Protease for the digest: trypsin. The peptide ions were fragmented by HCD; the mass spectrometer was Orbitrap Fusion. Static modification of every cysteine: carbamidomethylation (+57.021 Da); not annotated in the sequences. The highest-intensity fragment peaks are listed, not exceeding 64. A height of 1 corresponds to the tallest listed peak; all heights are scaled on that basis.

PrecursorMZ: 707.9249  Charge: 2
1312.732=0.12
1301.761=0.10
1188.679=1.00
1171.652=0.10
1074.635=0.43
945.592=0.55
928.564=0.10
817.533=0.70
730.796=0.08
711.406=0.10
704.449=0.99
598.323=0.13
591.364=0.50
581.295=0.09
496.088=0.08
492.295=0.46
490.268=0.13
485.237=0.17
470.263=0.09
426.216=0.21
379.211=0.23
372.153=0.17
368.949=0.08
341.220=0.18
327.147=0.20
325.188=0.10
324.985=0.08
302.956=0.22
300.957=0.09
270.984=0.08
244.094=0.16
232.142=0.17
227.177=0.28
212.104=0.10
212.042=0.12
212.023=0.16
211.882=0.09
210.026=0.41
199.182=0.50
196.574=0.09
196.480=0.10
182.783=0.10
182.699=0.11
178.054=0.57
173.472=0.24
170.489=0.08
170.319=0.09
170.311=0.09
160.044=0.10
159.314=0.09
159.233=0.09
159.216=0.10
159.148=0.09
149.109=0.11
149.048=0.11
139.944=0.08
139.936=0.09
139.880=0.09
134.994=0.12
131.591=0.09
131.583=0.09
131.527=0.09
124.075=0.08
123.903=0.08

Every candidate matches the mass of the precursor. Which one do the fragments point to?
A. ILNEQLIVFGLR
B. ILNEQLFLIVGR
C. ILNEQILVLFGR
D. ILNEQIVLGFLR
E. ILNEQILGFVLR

Selected: C, ILNEQILVLFGR.

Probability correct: 99%
Labelled peaks: a2 (199.182), b2 (227.177), y2 (232.142), int NE (244.094), b3 (341.220), int NEQ (372.153), y3 (379.211), b4 (470.263), int LNEQ (485.237), y4 (492.295), b5-NH3 (581.295), y5 (591.364), b5 (598.323), y6 (704.449), b6 (711.406), y7 (817.533), y8-NH3 (928.564), y8 (945.592), y9 (1074.635), y10-NH3 (1171.652), y10 (1188.679), y11 (1301.761)